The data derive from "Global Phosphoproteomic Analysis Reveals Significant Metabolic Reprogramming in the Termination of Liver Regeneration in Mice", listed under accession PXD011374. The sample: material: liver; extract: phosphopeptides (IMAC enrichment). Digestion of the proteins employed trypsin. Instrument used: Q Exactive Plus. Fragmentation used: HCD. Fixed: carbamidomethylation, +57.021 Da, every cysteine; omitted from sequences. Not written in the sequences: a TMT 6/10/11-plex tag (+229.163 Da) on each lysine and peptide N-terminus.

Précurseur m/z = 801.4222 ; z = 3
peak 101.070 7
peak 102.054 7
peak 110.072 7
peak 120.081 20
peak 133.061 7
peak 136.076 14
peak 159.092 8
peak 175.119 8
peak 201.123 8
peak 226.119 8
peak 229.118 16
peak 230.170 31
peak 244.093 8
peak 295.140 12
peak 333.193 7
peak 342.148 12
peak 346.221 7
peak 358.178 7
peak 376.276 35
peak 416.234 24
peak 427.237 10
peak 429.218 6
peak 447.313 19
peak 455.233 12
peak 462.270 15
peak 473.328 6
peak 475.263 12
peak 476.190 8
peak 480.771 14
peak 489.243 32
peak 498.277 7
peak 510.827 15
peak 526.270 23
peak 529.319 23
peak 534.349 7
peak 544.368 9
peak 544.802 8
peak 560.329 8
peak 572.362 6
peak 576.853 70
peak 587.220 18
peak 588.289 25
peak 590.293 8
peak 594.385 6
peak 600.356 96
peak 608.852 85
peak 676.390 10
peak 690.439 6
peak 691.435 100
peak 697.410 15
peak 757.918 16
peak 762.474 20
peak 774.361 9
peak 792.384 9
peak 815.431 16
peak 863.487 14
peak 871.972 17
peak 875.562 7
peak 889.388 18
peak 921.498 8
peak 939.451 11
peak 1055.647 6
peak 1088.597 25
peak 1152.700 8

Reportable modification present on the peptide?
Yes, the peptide is modified: phosphorylation on S7 and oxidation on M12.

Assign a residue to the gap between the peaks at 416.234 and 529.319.
With a residue mass of 113.084, leucine or isoleucine (L/I) matches the gap of 113.085.

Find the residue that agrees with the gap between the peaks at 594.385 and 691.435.
The difference is 97.050, which corresponds to proline (P), residue mass 97.053.

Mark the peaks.
  376.276 y1
  447.313 y2
  594.385 y3
  691.435 y4
  346.221 y4++
  762.474 y5
  875.562 y6
  560.329 y8++
  608.852 y9++
  416.234 b2
  529.319 b3
  600.356 b4
  697.410 b5
  1055.647 y8-CH4SO
  1152.700 y9-CH4SO
  576.853 y9-CH4SO++
  863.487 b7-H3PO4
  1088.597 b9-H3PO4
  572.362 a4
  201.123 internal DL-CO
  226.119 internal PQ
  229.118 internal DL
  342.148 internal PPM(ox)
  358.178 internal PM(ox)L
  429.218 internal PM(ox)LA
  455.233 internal PPM(ox)L
  526.270 internal PPM(ox)LA
  587.220 internal PPS(ph)PQ
  101.070 imm(Q)
  120.081 imm(F)
  230.170 intact tag

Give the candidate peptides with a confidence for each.
1. ADLAPPS(ph)PQPPM(ox)LAPFAK (prob. 0.99)

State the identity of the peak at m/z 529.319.
Ion b3 is the peak at m/z 529.319: the first 3 residues (ADL), charge 1+.

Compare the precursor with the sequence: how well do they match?
m/z calculated: 801.4247. Resulting error: -3.1 ppm.

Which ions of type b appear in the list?
b2, b3, b4 and b5.